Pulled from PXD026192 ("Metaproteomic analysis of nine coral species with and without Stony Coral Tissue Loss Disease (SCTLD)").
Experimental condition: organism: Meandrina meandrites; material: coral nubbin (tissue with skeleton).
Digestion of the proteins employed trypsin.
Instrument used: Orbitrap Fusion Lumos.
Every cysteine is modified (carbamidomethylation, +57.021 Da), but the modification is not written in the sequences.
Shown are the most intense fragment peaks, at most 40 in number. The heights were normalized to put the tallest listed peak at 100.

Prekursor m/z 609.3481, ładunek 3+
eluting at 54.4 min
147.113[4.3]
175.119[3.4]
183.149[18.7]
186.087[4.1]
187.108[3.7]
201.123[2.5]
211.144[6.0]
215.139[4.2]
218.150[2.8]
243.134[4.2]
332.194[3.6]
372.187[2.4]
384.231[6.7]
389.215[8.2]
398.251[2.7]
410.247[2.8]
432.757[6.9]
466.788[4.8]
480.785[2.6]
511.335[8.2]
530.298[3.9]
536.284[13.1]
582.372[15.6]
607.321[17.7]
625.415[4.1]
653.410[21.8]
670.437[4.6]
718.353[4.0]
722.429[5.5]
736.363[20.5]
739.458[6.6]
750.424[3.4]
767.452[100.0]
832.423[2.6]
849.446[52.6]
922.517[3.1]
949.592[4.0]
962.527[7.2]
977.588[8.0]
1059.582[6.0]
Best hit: RQLLAANPILEAFGNAK (confident)
Molecular formula: C82H136N24O23
Mass error: +0.8 ppm
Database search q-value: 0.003
Neutral mass: 1825.022 Da
Order not fixed by the main ion series: R1-L3
Marked peaks: {"b7": 767.452, "y8": 849.446, "b6": 653.410, "y7": 736.363, "int PI-CO": 183.149, "y6": 607.321, "b5": 582.372, "y5": 536.284, "y4": 389.215, "b4": 511.335, "b9": 977.588, "y9": 962.527, "b8²⁺": 432.757, "b7²⁺": 384.231, "a7": 739.458, "y10": 1059.582, "int PI": 211.144, "y1": 147.113, "int LE": 243.134, "int LE-CO": 215.139, "a6": 625.415, "int AN": 186.087, "y7-H2O": 718.353, "a9": 949.592, "y10²⁺": 530.298, "y3": 332.194, "b7-NH3": 750.424, "y2": 218.150, "b3": 398.251, "y8-NH3": 832.423, "b9-NH3²⁺": 480.785, "y2-NH3": 201.123, "y4-NH3": 372.187}